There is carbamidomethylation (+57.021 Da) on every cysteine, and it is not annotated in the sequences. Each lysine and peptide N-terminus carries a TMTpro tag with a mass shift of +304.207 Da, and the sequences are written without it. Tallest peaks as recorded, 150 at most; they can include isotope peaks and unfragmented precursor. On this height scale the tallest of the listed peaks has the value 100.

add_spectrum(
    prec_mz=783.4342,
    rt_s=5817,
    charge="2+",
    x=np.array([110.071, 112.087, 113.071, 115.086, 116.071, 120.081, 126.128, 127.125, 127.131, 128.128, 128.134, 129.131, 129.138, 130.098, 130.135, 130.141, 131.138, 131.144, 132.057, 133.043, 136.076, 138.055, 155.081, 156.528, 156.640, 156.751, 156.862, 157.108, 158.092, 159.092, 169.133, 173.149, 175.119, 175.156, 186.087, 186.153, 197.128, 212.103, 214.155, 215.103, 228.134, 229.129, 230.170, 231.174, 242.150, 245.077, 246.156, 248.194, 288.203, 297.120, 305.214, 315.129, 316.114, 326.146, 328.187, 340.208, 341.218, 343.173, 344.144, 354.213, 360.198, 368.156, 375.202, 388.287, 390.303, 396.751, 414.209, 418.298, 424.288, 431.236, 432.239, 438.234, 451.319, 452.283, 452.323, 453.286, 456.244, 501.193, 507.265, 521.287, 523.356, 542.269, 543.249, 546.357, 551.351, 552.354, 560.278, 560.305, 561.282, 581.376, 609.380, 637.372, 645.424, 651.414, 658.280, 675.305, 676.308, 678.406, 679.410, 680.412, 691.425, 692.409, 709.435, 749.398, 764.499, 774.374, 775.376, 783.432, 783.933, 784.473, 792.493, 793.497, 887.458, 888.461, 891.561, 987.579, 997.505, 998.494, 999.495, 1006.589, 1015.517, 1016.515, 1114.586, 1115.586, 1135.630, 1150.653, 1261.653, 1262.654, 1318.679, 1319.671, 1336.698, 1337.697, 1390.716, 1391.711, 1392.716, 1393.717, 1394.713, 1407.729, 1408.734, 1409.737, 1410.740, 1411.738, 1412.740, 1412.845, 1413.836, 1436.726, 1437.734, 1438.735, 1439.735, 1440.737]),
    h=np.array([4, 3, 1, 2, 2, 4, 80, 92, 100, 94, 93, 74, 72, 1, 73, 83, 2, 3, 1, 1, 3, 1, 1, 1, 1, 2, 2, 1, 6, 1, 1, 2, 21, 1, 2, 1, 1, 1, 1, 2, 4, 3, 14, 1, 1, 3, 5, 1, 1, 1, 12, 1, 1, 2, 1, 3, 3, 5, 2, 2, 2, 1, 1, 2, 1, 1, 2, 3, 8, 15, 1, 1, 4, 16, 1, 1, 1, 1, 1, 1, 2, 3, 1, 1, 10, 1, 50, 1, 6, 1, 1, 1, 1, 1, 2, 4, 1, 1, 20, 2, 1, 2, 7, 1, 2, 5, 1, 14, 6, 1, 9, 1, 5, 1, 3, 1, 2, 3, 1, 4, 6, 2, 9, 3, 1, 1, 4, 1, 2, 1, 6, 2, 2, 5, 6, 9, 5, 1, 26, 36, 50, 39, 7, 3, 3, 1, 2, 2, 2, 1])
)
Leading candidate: FVQIVDEANAR (0.99)
Mods: only the fixed ones | Elemental formula: C63[13C]7H113N17[15N]2O21 | Theoretical neutral mass: 1564.8534 Da | Mass error: +0.3 ppm | Matched intensity: 78% | Bond coverage: 10 of 10 | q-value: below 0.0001 | Protein match: Dual specificity protein phosphatase 23 (DUSP23, Q9BVJ7) | Location: 77-87 | Organism: Homo sapiens | Precursor neutral mass: 1564.854 Da
Peak assignments:
175.119  y1
246.156  y2
360.198  y3
431.236  y4
560.278  y5
675.305  y6
774.374  y7
887.458  y8
1015.517  y9
1114.586  y10
452.283  b1
551.351  b2
679.410  b3
792.493  b4
891.561  b5
1006.589  b6
1135.630  b7
157.108  y1-H2O
158.092  y1-NH3
229.129  y2-NH3
343.173  y3-NH3
414.209  y4-NH3
542.269  y5-H2O
543.249  y5-NH3
658.280  y6-NH3
997.505  y9-H2O
998.494  y9-NH3
424.288  a1
523.356  a2
651.414  a3
764.499  a4
783.432  precursor++
186.087  int(AN)
214.155  int(QI-CO)
215.103  int(VD)
228.134  int(VQ)
242.150  int(QI)
245.077  int(DE)
297.120  int(EAN-H2O)
315.129  int(EAN)
316.114  int(DEA)
328.187  int(IVD)
341.218  int(VQI)
344.144  int(VDE)
456.244  int(QIVD)
112.087  imm(R-NH3)
120.081  imm(F)
305.214  cleaved tag
126.128  reporter ion
127.125  reporter ion
127.131  reporter ion
128.128  reporter ion
128.134  reporter ion
129.131  reporter ion
129.138  reporter ion
130.135  reporter ion
130.141  reporter ion
131.138  reporter ion
131.144  reporter ion
432.239  y4 isotope
453.286  b1 isotope
552.354  b2 isotope
561.282  y5 isotope
676.308  y6 isotope
680.412  b3 isotope
775.376  y7 isotope
783.933  precursor++ isotope
793.497  b4 isotope
888.461  y8 isotope
999.495  y9-NH3 isotope
1016.515  y9 isotope
1115.586  y10 isotope

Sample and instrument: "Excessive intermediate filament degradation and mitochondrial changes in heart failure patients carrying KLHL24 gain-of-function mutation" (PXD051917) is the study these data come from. The sample analysed here came from Homo sapiens. The digest was prepared with trypsin. Data were collected with HCD fragmentation on Orbitrap Exploris 480.